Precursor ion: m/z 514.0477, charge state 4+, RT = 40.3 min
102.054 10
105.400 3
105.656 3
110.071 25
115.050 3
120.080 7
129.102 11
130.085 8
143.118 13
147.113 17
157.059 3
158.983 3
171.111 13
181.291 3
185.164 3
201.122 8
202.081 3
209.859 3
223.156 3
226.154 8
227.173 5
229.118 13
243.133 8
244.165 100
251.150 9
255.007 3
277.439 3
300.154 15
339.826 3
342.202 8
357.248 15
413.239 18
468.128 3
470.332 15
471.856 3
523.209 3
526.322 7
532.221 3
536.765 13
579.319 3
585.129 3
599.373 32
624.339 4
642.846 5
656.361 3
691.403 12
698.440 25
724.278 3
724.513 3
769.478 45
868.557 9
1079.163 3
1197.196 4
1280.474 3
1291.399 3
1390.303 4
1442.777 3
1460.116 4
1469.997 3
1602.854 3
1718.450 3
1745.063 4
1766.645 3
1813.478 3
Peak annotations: {"y(1) +K": 147.113, "y(2) +P": 244.165, "y(3) +L": 357.248, "y(4) +L": 470.332, "y(5) +E": 599.373, "y(6) +V": 698.440, "y(7) +A": 769.478, "y(8) +V": 868.557, "b(2) +HL": 251.150, "b(6)": 691.403, "b(9)^2 +HED": 536.765, "b(11)^2 +IV": 642.846, "y(1)-18": 129.102, "y(1)-17": 130.085, "y(2)-18": 226.154, "a(2)": 223.156, "internal AV-28": 143.118, "internal AV": 171.111, "internal DI-28": 201.122, "internal LL": 227.173, "internal DI": 229.118, "internal EL": 243.133, "internal AVE": 300.154, "internal VEL": 342.202, "internal AVEL": 413.239, "imm(E)": 102.054, "imm(H)": 110.071}
Proposed peptide: HLNRAVHEDIVAVELLPK (confident, 99%)
Modifications: none
Elemental formula: C92H153N27O26
Error: +6.7 ppm
Taxon: Homo sapiens

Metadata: Sample source (organism): Homo sapiens. The digest was prepared with trypsin. Fragmentation type: HCD.